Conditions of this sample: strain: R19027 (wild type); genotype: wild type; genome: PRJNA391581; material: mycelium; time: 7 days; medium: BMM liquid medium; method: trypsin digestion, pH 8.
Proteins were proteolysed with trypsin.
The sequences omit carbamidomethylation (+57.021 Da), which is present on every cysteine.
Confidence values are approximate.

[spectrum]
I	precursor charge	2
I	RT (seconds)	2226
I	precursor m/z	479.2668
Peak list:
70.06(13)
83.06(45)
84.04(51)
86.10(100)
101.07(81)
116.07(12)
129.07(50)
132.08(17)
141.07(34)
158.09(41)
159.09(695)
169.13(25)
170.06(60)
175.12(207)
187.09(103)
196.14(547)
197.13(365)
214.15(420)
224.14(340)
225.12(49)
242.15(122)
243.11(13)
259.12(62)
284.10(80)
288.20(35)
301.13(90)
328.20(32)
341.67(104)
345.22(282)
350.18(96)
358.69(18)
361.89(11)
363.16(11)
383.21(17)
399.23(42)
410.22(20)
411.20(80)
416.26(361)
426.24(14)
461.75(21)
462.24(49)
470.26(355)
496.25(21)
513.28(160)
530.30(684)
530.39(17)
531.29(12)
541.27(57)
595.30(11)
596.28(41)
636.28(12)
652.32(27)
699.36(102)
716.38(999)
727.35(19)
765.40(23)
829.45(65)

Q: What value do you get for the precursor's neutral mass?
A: 956.519 Da, i.e. (m/z − 1.00728) × 2.

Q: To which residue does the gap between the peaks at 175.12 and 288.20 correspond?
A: gap=113.08; residue=leucine or isoleucine (L/I); residue mass=113.08

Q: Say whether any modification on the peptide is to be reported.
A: None to report.

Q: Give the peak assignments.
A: 716.38 [y6]; 159.09 [immonium W]; 530.30 [y5]; 214.15 [a2]; 416.26 [y4]; 470.26 [p-H2O^2+]; 224.14 [b2-H2O]; 345.22 [y3]; 175.12 [y1]; 513.28 [y5-NH3]; 242.15 [b2]; 699.36 [y6-NH3]; 86.10 [immonium L/I]; 350.18 [y6-NH3^2+]; 301.13 [int. WN]; 101.07 [a1]; 411.20 [b3-NH3]; 84.04 [immonium Q-NH3]; 129.07 [int. AG]; 225.12 [b2-NH3]; 399.23 [y4-NH3]; 596.28 [b5-NH3]; 158.09 [y1-NH3]; 288.20 [y2]; 328.20 [y3-NH3]; 652.32 [b6-H2O]; 765.40 [b7-H2O]; 410.22 [b3-H2O]; 358.69 [y6^2+]; 243.11 [int. NAG]; 595.30 [b5-H2O]

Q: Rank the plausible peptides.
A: {"QLWNAGIR": 0.99}

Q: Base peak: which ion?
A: m/z 716.38 is due to y6, that is, the last 6 residues (WNAGIR), charge 1+.

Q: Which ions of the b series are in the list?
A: b2.

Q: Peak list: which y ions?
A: y1, y2, y3, y4, y5 and y6.

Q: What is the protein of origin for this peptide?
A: Histidine--tRNA ligase, mitochondrial (SMACR_05873, A0A8S8ZJA7), residues 462 to 469.